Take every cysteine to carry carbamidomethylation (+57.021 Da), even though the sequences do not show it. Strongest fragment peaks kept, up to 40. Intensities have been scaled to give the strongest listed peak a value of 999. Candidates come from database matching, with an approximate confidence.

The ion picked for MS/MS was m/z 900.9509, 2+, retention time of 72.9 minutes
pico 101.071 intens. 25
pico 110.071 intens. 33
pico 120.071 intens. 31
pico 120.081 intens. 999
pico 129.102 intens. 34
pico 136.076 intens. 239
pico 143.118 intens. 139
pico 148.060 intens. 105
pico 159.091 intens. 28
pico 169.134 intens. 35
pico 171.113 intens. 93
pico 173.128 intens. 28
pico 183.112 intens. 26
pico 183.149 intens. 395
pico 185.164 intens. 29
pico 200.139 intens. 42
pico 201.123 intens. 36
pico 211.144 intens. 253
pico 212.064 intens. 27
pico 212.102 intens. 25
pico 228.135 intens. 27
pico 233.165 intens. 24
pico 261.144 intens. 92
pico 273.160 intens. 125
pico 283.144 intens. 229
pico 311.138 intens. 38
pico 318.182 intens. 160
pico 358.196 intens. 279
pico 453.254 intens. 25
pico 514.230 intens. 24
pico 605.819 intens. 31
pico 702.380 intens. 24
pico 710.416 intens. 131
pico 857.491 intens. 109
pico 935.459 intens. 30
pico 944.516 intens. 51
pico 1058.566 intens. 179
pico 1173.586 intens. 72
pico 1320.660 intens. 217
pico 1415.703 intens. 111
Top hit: GLFYFDNSFRPVPLE
Posterior probability: 0.99
Molecular formula: C87H121N19O23
Precursor error: -0.6 ppm
Bond coverage: 11 of 14
Protein match: U5 small nuclear ribonucleoprotein 200 kDa helicase (Snrnp200, Q6P4T2)
Residues: 672-686
Protein's organism: Mus musculus
Measured neutral mass: 1799.887 Da
Peptide ends: one end was not made by the enzyme
Ion assignments: 120.081 -> immonium F, 183.149 -> internal PL-CO, 358.196 -> y3, 211.144 -> internal PL, 136.076 -> immonium Y, 283.144 -> internal FY-CO, 1320.660 -> y11, 1058.566 -> y9, 318.182 -> b3, 143.118 -> a2, 710.416 -> y6, 857.491 -> y7, 148.060 -> y1, 171.113 -> b2, 261.144 -> y2, 1173.586 -> y10, 944.516 -> y8, 311.138 -> internal FY

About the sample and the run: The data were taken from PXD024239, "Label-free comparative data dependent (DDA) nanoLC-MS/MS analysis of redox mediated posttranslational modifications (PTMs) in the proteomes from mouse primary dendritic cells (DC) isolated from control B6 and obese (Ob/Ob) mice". The sample material stems from Mus musculus. The study asks whether obesity and type 2 diabetes-like metabolic conditions increase glycation, glycoxidation and carbonylation of proteins in antigen presenting cells. Dendritic cells were isolated from leptin-deficient Ob/Ob mice and age-matched C57BL/6 controls in biological triplicates, and label-free bottom-up proteomics mapped redox-mediated post-translational modifications. Peptides were generated by digestion with trypsin. Instrument for these spectra: Q Exactive HF.